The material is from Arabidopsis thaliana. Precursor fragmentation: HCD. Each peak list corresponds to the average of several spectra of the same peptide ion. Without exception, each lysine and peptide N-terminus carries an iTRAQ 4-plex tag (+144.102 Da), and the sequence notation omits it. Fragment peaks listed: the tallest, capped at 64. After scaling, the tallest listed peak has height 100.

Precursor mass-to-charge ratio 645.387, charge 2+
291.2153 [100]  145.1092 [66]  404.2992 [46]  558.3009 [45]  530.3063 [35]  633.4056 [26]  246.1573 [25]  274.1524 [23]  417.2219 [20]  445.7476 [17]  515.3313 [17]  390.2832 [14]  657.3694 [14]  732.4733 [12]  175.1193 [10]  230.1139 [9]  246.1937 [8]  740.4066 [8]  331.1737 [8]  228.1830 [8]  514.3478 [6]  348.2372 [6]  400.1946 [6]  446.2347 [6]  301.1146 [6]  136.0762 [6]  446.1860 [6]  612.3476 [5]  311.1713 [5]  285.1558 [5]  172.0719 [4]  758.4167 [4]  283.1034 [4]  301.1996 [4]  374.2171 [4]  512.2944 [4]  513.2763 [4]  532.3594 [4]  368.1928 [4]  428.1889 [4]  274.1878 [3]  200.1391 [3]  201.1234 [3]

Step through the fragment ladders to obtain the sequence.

The neutral mass is 1288.759 Da for the 2+ precursor at m/z 645.387.

The y ladder begins at 19.018 (water plus a proton) and is read from the C-terminus:
y1 291.2153: +272.1975 = K(+144.10)
y2 404.2992: +113.0839 = L/I
y3 532.3594: +128.0602 = Q
y4 633.4056: +101.0462 = T
y5 732.4733: +99.0677 = V
From the last y ion to the intact peptide (MH+): 557.29 = a gap, left open

Series: b; read from: N-terminus; start: a proton (1.007):
b1 274.1524: +273.1451 = E with the terminal +144.10
b2 331.1737: +57.0213 = G
b4 558.3009: +227.1272 = maybe A + R, or L/I + N, or Q + V; order not shown
b5 657.3694: +99.0685 = V
b6 758.4167: +101.0473 = T
Taking water and the last b ion from MH+ leaves 513.34 = a gap, left open

Result: EG<gap 227.1272>VTQLK, incomplete where a mass is shown. Mass does not tell L from I, so L stands for either.

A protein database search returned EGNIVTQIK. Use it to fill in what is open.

227.1272 = NI (calculated 227.127)
The whole peptide comes to 1288.759 Da, against 1288.759 measured.

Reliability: 0.99
Fragment annotation:
* 291.2153 = y1
* 404.2992 = y2
* 532.3594 = y3
* 633.4056 = y4
* 732.4733 = y5
* 274.1524 = b1
* 331.1737 = b2
* 558.3009 = b4
* 657.3694 = b5
* 758.4167 = b6
* 274.1878 = y1-NH3
* 514.3478 = y3-H2O
* 515.3313 = y3-NH3
* 428.1889 = b3-NH3
* 740.4066 = b6-H2O
* 246.1573 = a1
* 417.2219 = a3
* 530.3063 = a4
* 172.0719 = internal GN
* 201.1234 = internal VT
* 230.1139 = internal TQ
* 285.1558 = internal GNI
* 145.1092 = cleaved tag